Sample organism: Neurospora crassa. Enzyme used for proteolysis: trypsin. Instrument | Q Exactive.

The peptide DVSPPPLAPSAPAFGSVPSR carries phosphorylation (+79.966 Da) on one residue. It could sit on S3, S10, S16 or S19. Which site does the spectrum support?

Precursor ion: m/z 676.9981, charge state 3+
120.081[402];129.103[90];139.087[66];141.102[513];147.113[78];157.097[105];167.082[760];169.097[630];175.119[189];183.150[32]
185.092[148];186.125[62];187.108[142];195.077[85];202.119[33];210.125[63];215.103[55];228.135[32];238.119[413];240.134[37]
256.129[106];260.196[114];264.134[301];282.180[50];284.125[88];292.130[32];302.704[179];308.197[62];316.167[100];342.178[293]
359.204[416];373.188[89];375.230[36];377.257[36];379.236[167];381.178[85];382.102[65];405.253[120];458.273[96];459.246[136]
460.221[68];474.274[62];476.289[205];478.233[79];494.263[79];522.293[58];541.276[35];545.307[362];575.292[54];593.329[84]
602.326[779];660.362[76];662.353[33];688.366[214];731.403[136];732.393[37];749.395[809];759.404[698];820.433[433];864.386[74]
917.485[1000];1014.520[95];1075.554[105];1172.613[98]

The modification lies on S3, hence DVS[Phospho]PPPLAPSAPAFGSVPSR. S3 accounts for b3 at 382.102, y11 at 1075.554 and y12 at 1172.613, which S10 cannot do. Modification at S3 explains y6 at 602.326, y7 at 749.395 and y9 at 917.485; modification at S16 does not. Compatible with y6 at 602.326, y7 at 749.395 and y9 at 917.485: S3. Not compatible: S19.

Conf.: 0.99
Marked peaks: 120.08 imm. F, 141.10 int AP-CO, 157.10 int PS-CO, 167.08 int PS-H2O, 169.10 int AP, 175.12 y1, 185.09 int PS, 187.11 a2, 215.10 b2, 238.12 int APS-H2O, 240.13 int APA, 256.13 int APS, 282.18 int PLA, 284.13 b3-H3PO4, 292.13 int FGS, 308.20 int PPL, 316.17 int PAF, 342.18 y3-NH3, 359.20 y3, 373.19 int PAFG, 379.24 int PPLA, 381.18 b4-H3PO4, 382.10 b3, 405.25 int PPPL, 458.27 y4, 459.25 y9++, 460.22 int PAFGS, 476.29 int PPPLA, 478.23 b5-H3PO4, 545.31 y5, 602.33 y6, 688.37 b7-H3PO4, 749.40 y7, 759.40 b8-H3PO4, 820.43 y8, 917.49 y9, 1014.52 b11-H3PO4, 1075.55 y11, 1172.61 y12